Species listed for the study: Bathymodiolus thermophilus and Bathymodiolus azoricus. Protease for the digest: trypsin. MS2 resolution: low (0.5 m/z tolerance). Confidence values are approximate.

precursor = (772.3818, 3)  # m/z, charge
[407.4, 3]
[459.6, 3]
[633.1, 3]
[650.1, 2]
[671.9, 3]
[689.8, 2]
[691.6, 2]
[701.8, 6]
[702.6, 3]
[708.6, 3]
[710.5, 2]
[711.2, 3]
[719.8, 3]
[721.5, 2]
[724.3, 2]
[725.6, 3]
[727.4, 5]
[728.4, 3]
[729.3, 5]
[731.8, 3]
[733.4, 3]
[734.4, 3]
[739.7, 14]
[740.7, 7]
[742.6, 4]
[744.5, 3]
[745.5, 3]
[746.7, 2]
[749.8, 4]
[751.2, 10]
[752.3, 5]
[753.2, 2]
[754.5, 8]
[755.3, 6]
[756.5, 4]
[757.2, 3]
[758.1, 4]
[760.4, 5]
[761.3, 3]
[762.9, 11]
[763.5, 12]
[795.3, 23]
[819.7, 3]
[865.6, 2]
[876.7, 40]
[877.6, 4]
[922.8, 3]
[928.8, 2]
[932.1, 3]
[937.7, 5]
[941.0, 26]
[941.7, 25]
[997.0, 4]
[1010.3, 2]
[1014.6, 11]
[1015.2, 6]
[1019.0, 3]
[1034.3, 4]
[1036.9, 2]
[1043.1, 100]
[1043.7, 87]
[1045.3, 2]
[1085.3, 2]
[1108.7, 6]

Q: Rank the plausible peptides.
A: VMGFEYSVNELENSKEAQIK
Assignment confidence: confident

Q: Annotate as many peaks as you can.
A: 1043.1 y18 2+ | 876.7 y15 2+ | 941.0 y16 2+ | 795.3 y14 2+ | 739.7 y19 3+ | 1014.6 y17 2+ | 751.2 y13 2+ | 727.4 b6

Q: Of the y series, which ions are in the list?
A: y13, y14, y15, y16, y17, y18 and y19.

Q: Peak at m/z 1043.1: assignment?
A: It is y18 2+ at m/z 1043.1: the last 18 residues (GFEYSVNELENSKEAQIK), charge 2+.

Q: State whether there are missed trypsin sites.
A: Missed cleavages: 1; C-terminal to K15.

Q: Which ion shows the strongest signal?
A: m/z 1043.1 is labelled y18 2+, which refers to the last 18 residues (GFEYSVNELENSKEAQIK), charge 2+.